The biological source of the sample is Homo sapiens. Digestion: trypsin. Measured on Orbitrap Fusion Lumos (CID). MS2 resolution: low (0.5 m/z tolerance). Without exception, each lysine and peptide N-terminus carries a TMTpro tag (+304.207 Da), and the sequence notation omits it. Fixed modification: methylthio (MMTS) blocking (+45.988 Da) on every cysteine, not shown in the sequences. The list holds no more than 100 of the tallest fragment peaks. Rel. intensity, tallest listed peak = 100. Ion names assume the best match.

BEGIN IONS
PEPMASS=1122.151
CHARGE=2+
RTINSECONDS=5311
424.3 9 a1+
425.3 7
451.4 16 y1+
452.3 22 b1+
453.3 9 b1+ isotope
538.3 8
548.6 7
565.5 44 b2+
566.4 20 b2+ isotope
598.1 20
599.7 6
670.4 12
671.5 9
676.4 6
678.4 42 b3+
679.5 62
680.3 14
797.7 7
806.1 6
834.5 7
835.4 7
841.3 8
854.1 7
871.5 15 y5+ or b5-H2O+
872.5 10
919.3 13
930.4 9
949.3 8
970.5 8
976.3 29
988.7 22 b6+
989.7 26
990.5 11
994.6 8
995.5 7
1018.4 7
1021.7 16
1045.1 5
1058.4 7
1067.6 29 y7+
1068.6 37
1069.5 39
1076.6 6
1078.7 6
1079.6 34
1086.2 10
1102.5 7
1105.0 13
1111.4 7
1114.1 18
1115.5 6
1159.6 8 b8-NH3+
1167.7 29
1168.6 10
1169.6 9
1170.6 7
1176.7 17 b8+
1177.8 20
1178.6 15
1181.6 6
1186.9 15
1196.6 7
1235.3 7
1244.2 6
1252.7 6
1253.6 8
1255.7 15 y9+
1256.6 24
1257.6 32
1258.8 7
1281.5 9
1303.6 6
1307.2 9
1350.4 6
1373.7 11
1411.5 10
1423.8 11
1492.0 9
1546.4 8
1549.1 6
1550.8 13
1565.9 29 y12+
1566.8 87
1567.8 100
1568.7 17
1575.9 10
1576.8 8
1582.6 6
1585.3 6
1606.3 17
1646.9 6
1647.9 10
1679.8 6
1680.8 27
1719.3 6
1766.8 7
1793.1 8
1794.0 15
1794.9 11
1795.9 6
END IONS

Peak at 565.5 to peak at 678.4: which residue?
The difference is 112.9, which corresponds to leucine or isoleucine (L/I), residue mass 113.1.

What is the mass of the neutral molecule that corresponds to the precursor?
2242.287 Da = 2 × (m/z − 1.00728).

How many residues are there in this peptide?
It has 15 residues.

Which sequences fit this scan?
FILPNVSTPVSDAFK [99%]

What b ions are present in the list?
b1, b2, b3, b6 and b8.

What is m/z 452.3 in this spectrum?
At m/z 452.3: b1+, corresponding to the first residue (F), charge 1+.

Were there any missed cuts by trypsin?
None.

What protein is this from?
Chromodomain-helicase-DNA-binding protein 7 (CHD7, Q9P2D1), residues 2465 to 2479.